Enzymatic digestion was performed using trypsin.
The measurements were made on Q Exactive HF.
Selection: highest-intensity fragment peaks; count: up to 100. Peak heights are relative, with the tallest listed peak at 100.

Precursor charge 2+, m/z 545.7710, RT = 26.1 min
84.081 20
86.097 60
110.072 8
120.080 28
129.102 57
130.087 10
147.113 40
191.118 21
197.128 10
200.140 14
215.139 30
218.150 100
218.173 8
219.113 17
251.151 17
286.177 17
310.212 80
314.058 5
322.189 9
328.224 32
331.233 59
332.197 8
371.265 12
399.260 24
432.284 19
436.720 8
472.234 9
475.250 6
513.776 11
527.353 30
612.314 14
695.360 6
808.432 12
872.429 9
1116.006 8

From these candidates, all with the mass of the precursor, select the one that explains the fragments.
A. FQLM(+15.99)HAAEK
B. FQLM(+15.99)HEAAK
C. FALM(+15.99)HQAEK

C (FALM(+15.99)HQAEK). Matched b and y ions stand at 2 for A, 3 for B and 8 for C.

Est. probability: 0.95
Identified fragments: 84.081 -> imm K-NH3, 86.097 -> imm L/I, 110.072 -> imm H, 120.080 -> imm F, 129.102 -> y1-H2O+, 130.087 -> y1-NH3+, 147.113 -> y1+, 191.118 -> a2+, 219.113 -> b2+, 332.197 -> b3+, 436.720 -> y7++, 472.234 -> y8++, 475.250 -> y4+, 612.314 -> y5+, 808.432 -> y7-CH4SO+, 872.429 -> y7+